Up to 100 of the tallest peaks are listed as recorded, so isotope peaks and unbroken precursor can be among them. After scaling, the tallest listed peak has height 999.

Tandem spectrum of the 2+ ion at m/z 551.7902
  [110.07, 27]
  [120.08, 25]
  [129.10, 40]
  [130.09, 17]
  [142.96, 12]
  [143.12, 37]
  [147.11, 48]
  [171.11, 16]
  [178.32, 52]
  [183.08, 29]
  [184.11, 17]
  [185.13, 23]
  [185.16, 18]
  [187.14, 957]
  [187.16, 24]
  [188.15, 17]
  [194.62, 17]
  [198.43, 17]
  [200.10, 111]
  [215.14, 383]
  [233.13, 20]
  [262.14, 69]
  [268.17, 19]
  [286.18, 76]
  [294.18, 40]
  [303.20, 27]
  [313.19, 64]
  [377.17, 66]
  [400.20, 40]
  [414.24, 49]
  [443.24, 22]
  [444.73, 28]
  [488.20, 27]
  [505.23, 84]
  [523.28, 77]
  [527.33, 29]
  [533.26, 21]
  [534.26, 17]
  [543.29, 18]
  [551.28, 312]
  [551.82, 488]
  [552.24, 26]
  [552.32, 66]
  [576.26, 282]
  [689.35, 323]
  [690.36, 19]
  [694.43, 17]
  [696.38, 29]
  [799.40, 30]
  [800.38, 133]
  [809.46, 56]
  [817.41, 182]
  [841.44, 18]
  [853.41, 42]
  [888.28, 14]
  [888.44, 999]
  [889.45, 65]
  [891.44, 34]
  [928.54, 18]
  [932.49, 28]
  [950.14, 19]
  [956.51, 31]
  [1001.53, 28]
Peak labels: 147.11: y1 | 262.14: y2 | 377.17: y3 | 505.23: y4 | 576.26: y5 | 689.35: y6 | 817.41: y7 | 888.44: y8 | 444.73: y8++ | 1001.53: y9 | 215.14: b2 | 286.18: b3 | 414.24: b4 | 527.33: b5 | 841.44: b8 | 129.10: y1-H2O | 130.09: y1-NH3 | 488.20: y4-NH3 | 799.40: y7-H2O | 800.38: y7-NH3 | 400.20: y7-H2O++ | 268.17: b3-H2O | 187.14: a2 | 185.13: int(LA) | 200.10: int(AQ) | 313.19: int(LAQ) | 188.15: a2 13C | 889.45: y8 13C
Interpretation: TLAQLAQDDK
Assignment confidence: confident, 99%
Precursor error: -0.7 ppm | Explained intensity: 71% | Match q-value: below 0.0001 | Observed mass: 1101.566 Da | Cleavage: one end was not made by the enzyme

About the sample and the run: Species in the dataset: Yarrowia lipolytica and Rhodotorula toruloides. Recorded for this sample: strain: IFO0880; material: cells; method: label-free data-dependent acquisition, Orbitrap Fusion Lumos. Digested with trypsin. Fragmentation | HCD.